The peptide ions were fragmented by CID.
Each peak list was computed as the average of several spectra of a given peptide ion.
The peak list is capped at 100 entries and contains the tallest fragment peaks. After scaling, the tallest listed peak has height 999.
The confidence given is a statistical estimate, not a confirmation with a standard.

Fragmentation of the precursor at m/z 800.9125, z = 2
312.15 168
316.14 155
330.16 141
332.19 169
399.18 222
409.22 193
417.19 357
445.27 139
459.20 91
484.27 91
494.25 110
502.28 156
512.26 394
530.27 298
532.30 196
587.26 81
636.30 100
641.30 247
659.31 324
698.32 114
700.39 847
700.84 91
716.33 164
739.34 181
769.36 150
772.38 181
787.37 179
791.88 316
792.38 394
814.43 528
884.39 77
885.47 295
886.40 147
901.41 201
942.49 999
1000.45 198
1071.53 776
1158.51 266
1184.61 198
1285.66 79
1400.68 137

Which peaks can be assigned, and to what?
332.19 [y3], 445.27 [y4], 532.30 [y5], 700.39 [y7], 814.43 [y8], 885.47 [y9], 942.49 [y10], 1071.53 [y11], 1184.61 [y12], 1285.66 [y13], 1400.68 [y14], 700.84 [y14++], 316.14 [b3], 417.19 [b4], 530.27 [b5], 659.31 [b6], 716.33 [b7], 787.37 [b8], 901.41 [b9], 399.18 [b4-H2O], 512.26 [b5-H2O], 641.30 [b6-H2O], 698.32 [b7-H2O], 769.36 [b8-H2O], 884.39 [b9-NH3], 502.28 [a5], 792.38 [precursor-NH3++], 312.15 [internal DTL-H2O], 330.16 [internal DTL], 459.20 [internal DTLE]

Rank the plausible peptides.
TVDTLEGANPASLANK 99%

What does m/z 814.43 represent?
It is y8 at m/z 814.43: the last 8 residues (NPASLANK), charge 1+.